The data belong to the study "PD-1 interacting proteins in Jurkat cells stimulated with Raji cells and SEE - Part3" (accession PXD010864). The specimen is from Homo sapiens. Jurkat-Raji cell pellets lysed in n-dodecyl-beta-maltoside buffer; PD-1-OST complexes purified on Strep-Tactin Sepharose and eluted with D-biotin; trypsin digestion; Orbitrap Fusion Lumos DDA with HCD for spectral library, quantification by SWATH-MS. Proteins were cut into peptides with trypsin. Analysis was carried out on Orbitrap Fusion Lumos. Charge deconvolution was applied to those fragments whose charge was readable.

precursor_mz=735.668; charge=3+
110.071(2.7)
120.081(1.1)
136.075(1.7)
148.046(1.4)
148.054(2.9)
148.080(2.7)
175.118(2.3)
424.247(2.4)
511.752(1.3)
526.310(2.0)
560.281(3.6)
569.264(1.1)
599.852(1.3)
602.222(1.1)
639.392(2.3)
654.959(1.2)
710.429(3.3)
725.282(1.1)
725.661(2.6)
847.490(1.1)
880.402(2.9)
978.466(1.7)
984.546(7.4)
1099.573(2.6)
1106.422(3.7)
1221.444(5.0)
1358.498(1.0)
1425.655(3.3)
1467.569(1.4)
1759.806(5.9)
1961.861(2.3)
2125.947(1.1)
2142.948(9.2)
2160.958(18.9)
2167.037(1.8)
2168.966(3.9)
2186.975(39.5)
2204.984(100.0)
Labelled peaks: 175.118 (y1 +R); 526.310 (y4 +HLT); 639.392 (y5 +L); 710.429 (y6 +A); 847.490 (y7 +H); 424.247 (y7 2+); 984.546 (y8 +H); 1099.573 (y9 +D); 1759.806 (y14); 880.402 (y14 2+); 1961.861 (y16 +SD); 1106.422 (b10); 1221.444 (b11 +D); 1358.498 (b12 +H); 602.222 (b11-H2O 2+); 2204.984 (precursor); 110.071 (imm(H))
Plausible peptides:
1. SGVSDHWALDDHHALHLTR with a calcium ion in place of two protons (+37.947 Da); the site is not settled (90%)
Protein: Methylcrotonoyl-CoA carboxylase beta chain, mitochondrial (MCCC2, Q9HCC0)
Species: Homo sapiens
Precursor neutral mass: 2203.982 Da